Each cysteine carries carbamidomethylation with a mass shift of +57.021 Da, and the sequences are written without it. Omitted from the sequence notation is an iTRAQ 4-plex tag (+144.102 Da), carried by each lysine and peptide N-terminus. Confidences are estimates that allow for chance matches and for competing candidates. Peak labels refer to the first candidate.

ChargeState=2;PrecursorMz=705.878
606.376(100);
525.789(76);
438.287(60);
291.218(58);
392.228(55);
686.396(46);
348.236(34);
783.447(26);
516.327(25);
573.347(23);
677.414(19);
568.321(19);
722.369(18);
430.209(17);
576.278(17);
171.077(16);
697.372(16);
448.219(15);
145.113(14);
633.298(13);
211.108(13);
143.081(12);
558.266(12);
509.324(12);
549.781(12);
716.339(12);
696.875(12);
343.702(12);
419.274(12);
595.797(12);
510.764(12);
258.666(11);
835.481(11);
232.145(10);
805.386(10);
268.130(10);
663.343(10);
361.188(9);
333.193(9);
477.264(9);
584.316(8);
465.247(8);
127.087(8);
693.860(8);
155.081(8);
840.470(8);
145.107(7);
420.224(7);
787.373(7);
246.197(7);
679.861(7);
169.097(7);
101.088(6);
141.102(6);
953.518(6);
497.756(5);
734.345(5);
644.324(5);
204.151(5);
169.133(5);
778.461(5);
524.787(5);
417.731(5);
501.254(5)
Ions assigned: 141.102 is internal AP-CO | 169.097 is internal AP | 204.151 is a_1 | 232.145 is b_1 | 291.218 is y_1 | 333.193 is a_2 | 361.188 is b_2 | 420.224 is a_3 | 430.209 is b_3-H2O | 438.287 is y_2 | 448.219 is b_3 | 509.324 is y_3 | 525.789 is y_9²⁺ | 558.266 is b_4-H2O | 576.278 is b_4 | 606.376 is y_4 | 633.298 is b_5 | 677.414 is y_5 | 696.875 is p-H2O²⁺ | 697.372 is p-NH3²⁺ | 716.339 is b_6-H2O | 734.345 is b_6 | 778.461 is y_6 | 787.373 is b_7-H2O | 805.386 is b_7 | 835.481 is y_7
Best hit: SESQGTAPAFK 99%
Molecular formula: C56[13C]6H99N15[15N]2O20
Monoisotopic mass: 1409.7394 Da
Share of listed intensity explained: 51%
Cleavages seen: 10 of 10
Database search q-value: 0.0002
Organism: Homo sapiens
Precursor neutral mass: 1409.741 Da
Residues the ladder does not order: none

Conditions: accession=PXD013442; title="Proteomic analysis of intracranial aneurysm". Biological source: Homo sapiens. The sample: material: brain vessel tissue; groups in itraq mix: control and three intracranial aneurysm subgroups (pooled). The digestion used trypsin. Acquired on LTQ Orbitrap with HCD.